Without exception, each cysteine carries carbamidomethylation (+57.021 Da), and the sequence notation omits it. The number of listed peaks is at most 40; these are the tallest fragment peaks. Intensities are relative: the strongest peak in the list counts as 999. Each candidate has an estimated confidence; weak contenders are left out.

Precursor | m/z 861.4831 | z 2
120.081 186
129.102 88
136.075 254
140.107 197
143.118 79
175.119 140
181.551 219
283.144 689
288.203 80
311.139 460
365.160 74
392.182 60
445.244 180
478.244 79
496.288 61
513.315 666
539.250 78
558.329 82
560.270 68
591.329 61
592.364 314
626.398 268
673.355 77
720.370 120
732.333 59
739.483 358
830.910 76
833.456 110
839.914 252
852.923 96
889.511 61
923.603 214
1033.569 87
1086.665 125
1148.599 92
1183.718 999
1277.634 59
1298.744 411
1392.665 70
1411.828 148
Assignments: y9 = 1183.718, a2 = 283.144, y4 = 513.315, b2 = 311.139, y10 = 1298.744, y6 = 739.483, y9²⁺ = 592.364, y5 = 626.398, Imm-Y = 136.075, y7 = 923.603, Imm-F = 120.081, internal-PYK(prop) = 445.244, y11 = 1411.828, y1 = 175.119, y8 = 1086.665, internal-PYK(prop)L = 558.329, b4 = 539.250, internal-DPYK(prop) = 560.270, y4-NH3 = 496.288, internal-YID = 392.182
Putative peptide: FYIDPYK(prop)LLPLQR
Reliability: probable
Modified residues: propionylation on K7
Molecular formula: C85H128N18O20
Monoisotopic mass: 1720.9552 Da
Error: -2.1 ppm
Matched intensity: 74%
Bonds covered: 9 of 12
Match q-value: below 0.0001

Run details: The study covers Escherichia coli and Homo sapiens. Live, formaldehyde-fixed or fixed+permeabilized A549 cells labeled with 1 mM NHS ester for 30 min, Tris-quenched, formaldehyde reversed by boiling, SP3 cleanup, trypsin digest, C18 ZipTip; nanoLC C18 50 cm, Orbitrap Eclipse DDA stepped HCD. The sample: strain: A549; material: cells; treatment: 4% formaldehyde fixation; dose: 1 mM labeling reagent; time: 30 min labeling; medium: Ham's F-12K with 10% FBS. The digestion used trypsin. MS/MS on Orbitrap Eclipse, fragmentation by HCD.